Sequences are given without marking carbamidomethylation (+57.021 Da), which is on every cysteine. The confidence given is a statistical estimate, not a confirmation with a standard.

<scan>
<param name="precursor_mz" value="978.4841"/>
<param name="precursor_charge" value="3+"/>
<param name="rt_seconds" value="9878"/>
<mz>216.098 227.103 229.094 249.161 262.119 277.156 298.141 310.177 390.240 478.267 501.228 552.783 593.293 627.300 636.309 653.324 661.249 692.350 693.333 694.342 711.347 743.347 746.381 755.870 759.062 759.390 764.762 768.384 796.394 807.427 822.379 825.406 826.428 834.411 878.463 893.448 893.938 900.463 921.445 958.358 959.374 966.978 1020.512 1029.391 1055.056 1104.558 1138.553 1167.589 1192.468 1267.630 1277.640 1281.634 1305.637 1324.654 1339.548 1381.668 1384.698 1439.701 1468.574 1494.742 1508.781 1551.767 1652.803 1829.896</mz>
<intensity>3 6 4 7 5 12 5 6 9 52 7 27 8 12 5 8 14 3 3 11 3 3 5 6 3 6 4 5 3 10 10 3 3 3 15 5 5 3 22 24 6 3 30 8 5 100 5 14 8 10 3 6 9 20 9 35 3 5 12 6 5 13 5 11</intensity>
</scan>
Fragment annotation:
ion	m/z
y2	310.18
y4	478.27
y5	593.29
y6	694.34
y7	807.43
y8	878.46
y10	1104.56
y10++	552.78
y11	1267.63
y12	1324.65
y13	1381.67
y14	1494.74
y15	1551.77
y16	1652.80
b7	636.31
b8	693.33
b9	822.38
b10	921.45
b11	1020.51
b12	1167.59
b13	1281.63
b15	1439.70
b19	1829.90
b15-H2O++	711.35
b16-NH3++	768.38
b17-H2O++	796.39
b18-NH3++	825.41
a10	893.45
int NT	216.10
int PE	227.10
int FN	262.12
int PEA	298.14
int PEALTD	627.30
Suggested sequence: GHPSSVAGEVVFNTGLGGYPEALTDPAYK
Confidence: 0.99
Theoretical neutral mass: 2932.4243 Da
Error: +2.1 ppm
Backbone bonds with an ion: 19 of 28
Protein: Carbamoyl-phosphate synthase [ammonia], mitochondrial (Cps1, Q8C196)
Taxon: Mus musculus
Observed mass: 2932.430 Da
Specificity: one end was not made by the enzyme
Stretches of unproven order: G1-A7, P20-E21, P26-A27, Y28-K29

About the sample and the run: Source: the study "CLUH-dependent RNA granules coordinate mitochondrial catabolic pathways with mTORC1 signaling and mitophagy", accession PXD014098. The sample derives from Mus musculus. Experimental condition: material: primary hepatocytes; genotype: liver-specific Cluh knockout. Peptides were generated by digestion with trypsin. These are HCD spectra acquired on Q Exactive.